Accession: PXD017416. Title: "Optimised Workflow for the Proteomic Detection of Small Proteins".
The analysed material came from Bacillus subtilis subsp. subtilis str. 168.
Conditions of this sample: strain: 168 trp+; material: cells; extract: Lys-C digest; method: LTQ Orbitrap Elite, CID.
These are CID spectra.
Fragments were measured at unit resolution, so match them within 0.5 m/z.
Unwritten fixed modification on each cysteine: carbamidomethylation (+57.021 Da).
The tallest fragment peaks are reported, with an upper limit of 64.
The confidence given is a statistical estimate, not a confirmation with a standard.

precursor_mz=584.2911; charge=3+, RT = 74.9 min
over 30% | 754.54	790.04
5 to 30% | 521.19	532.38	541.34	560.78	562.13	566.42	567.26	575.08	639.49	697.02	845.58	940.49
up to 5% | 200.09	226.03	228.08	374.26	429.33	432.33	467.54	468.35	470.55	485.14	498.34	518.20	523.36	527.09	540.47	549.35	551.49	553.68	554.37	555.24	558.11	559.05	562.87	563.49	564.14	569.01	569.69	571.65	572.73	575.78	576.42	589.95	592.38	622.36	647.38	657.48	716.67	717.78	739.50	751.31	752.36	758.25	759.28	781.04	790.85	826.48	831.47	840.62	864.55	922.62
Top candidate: ATADDVDEAYRAAALAK
Conf.: firm, 99%
Modified residues: none
Formula: C74H119N21O28
Theoretical neutral mass: 1749.8533 Da
Error: -1.1 ppm
Matched intensity: 47%
Bond coverage: 7 of 16
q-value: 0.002
Species: Bacillus subtilis
Precursor neutral mass: 1749.851 Da
Stretches of unproven order: E8-K17
Peak identities: 532.38: y10^2; 589.95: y11^2; 639.49: y12^2; 697.02: y13^2; 754.54: y14^2; 790.04: y15^2; 840.62: y16^2; 226.03: b3-18